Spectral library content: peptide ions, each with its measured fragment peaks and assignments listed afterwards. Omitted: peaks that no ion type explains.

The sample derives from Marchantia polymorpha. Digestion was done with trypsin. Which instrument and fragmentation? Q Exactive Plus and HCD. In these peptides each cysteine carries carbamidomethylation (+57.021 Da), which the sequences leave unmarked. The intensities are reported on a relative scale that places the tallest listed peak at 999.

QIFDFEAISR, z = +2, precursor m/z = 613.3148
[
101.071 <35> <a1>
120.081 <542> <immonium F>
175.118 <86> <y1>
214.154 <557> <a2>
224.138 <194> <b2-H2O>
225.123 <49> <b2-NH3>
235.106 <72> <int FD-CO>
242.149 <175> <b2>
245.123 <33> <y2-NH3>
262.150 <135> <y2>
263.102 <218> <int FD>
277.118 <28> <int FE>
348.155 <25> <int FEA>
361.695 <15> <y6(2+)>
371.205 <43> <b3-H2O>
372.191 <54> <b3-NH3>
375.233 <89> <y3>
389.217 <23> <b3>
392.146 <15> <int DFE>
410.170 <20> <int FDF>
446.270 <290> <y4>
463.182 <22> <int DFEA>
486.234 <75> <b4-H2O>
487.217 <109> <b4-NH3>
492.741 <15> <y8(2+)>
557.304 <18> <y5-H2O>
575.312 <276> <y5>
604.306 <621> <parent-H2O(2+)>
634.291 <22> <b5-NH3>
722.380 <460> <y6>
819.393 <24> <y7-H2O>
833.379 <22> <b7-H2O>
837.407 <433> <y7>
966.463 <33> <y8-H2O>
984.475 <999> <y8>
1097.558 <31> <y9>
]
Estimated confidence: almost certain, 99%

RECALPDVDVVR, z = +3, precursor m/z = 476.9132
[
102.055 <131> <immonium E>
175.119 <468> <y1>
223.594 <146> <b3(2+)>
373.254 <215> <y3>
400.218 <404> <y7(2+)>
446.180 <299> <b3>
488.282 <310> <y4>
489.222 <434> <a4>
517.217 <999> <b4>
587.350 <479> <y5>
602.306 <353> <a5>
630.301 <547> <b5>
702.377 <400> <y6>
799.428 <930> <y7>
842.385 <170> <b7>
]
Estimated confidence: almost certain, 99%

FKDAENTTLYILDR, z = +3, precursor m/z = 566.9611
[
102.055 <64> <immonium E>
120.081 <508> <immonium F>
136.075 <603> <immonium Y>
175.119 <377> <y1>
187.144 <84> <int TL-CO>
201.123 <40> <int LD-CO>
215.139 <40> <int TL>
229.117 <44> <int LD>
249.159 <210> <int LY-CO>
273.119 <60> <y2-NH3>
276.170 <80> <b2>
277.154 <112> <int LY>
290.146 <108> <y2>
340.191 <38> <y5(2+)>
386.204 <60> <y3-NH3>
391.195 <39> <b3>
394.681 <83> <b7-H2O(2+)>
403.229 <525> <y3>
445.205 <103> <b4-NH3>
516.313 <573> <y4>
591.275 <69> <b5>
679.375 <999> <y5>
688.290 <36> <b6-NH3>
705.315 <78> <b6>
788.359 <67> <b7-H2O>
792.461 <427> <y6>
806.368 <48> <b7>
889.399 <92> <b8-H2O>
893.505 <107> <y7>
907.412 <97> <b8>
1020.501 <66> <b9>
]
Estimated confidence: almost certain, 98%